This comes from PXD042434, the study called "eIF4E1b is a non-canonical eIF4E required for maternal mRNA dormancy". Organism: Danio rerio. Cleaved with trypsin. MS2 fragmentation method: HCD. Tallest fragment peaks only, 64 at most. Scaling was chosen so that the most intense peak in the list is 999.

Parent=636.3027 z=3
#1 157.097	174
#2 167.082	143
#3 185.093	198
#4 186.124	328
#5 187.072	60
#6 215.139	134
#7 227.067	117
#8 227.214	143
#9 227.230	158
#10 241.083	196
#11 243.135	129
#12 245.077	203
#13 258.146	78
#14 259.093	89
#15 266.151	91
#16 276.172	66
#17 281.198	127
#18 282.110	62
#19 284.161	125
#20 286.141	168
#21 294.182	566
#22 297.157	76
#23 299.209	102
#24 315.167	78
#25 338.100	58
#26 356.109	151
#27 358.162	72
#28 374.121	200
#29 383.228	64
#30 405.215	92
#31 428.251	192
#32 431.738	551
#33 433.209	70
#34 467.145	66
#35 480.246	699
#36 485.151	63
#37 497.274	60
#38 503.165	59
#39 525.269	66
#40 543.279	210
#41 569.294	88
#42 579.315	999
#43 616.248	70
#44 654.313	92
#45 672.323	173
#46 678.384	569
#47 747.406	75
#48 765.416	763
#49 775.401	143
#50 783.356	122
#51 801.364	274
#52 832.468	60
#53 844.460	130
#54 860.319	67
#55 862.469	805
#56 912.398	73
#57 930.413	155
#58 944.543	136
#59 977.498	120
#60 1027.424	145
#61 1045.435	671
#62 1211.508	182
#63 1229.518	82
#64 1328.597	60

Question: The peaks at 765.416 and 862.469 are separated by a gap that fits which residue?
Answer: The gap comes to 97.053. The residue that fits is proline (P), residue mass 97.053.

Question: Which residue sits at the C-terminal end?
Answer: Lysine, i.e. K.

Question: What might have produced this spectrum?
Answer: {"GKLEDEEEDPSVVGEFK": 0.99}

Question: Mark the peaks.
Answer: 157.097 internal-VG, 167.082 internal-PS-H2O, 185.093 internal-PS, 186.124 b2, 187.072 internal-GE, 215.139 internal-LE-CO, 227.067 internal-ED-H2O, 241.083 internal-EE-H2O, 243.135 internal-LE, 245.077 internal-ED, 259.093 internal-EE, 266.151 internal-PSV-H2O, 276.172 y2-H2O, 281.198 b3-H2O, 284.161 internal-PSV, 286.141 internal-VGE, 294.182 y2, 299.209 b3, 356.109 internal-EDE-H2O, 358.162 internal-LED, 374.121 internal-EDE, 383.228 internal-PSVV, 405.215 y3-H2O, 428.251 b4, 431.738 y8 2+, 433.209 internal-VGEF, 480.246 y4, 503.165 internal-EDEE, 525.269 b5-H2O, 543.279 b5, 569.294 internal-PSVVGE, 579.315 y5, 654.313 b6-H2O, 672.323 b6, 678.384 y6, 747.406 y7-H2O, 765.416 y7, 783.356 b7-H2O, 801.364 b7, 844.460 y8-H2O, 862.469 y8, 912.398 b8-H2O, 930.413 b8, 977.498 y9, 1027.424 b9-H2O, 1045.435 b9, 1211.508 b11-H2O, 1229.518 b11, 1328.597 b12

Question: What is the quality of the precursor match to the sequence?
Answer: m/z calculated: 636.3021. Resulting error: +1.0 ppm.

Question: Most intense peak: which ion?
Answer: Ion y5 is the peak at m/z 579.315: the last 5 residues (VGEFK), charge 1+.

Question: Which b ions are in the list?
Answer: b2, b3, b4, b5, b6, b7, b8, b9, b11 and b12.